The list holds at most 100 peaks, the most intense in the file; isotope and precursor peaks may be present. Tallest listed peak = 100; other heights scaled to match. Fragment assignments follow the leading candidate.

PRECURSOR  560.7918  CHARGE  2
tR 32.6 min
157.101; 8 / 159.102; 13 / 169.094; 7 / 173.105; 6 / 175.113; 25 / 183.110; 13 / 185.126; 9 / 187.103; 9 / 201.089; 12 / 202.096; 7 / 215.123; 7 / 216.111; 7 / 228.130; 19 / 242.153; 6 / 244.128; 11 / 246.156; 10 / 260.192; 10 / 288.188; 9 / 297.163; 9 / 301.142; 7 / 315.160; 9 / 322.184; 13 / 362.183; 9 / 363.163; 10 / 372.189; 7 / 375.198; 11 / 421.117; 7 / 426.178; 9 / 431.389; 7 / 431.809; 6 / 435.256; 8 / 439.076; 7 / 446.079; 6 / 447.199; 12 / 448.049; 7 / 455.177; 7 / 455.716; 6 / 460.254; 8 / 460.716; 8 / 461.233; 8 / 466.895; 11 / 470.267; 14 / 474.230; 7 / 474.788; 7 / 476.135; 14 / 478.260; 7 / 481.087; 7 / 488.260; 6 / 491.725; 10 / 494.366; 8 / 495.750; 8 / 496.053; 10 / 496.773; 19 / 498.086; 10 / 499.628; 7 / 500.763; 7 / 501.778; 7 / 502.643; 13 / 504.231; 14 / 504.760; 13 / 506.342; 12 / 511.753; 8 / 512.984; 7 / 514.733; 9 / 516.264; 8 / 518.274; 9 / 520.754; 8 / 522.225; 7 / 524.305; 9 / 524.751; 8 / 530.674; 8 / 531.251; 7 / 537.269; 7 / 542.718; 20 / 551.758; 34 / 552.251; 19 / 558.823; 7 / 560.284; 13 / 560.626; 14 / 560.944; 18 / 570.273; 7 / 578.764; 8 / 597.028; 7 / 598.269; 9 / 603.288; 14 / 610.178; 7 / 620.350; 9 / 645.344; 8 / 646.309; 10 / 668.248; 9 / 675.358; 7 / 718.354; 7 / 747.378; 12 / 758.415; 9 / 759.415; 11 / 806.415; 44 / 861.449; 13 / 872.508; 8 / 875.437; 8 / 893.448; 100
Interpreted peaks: y(2) = 322.18, y(5) = 620.35, y(6)++ = 375.20, y(7) = 806.42, y(8) = 893.45, b(3) = 228.13, b(4) = 315.16, b(5) = 372.19, y(8)-H2O = 875.44, y(10)-H2O++ = 516.26, internal GVS = 244.13
First choice: AGVSGENAIFR
Probability correct: 0.99
Modifications: none
Share of listed intensity explained: 22%
Cleavages seen: 5 of 10
Organism: Toxoplasma gondii
Neutral mass: 1119.569 Da
Order taken from the database: A1-V3, N7-I9, F10-R11

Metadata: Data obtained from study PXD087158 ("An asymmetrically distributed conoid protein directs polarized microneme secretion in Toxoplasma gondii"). Taxon: Toxoplasma gondii ME49. Sample details: extract: streptavidin enrichment of biotinylated proteins, in-gel tryptic digest. Cleavage enzyme: trypsin.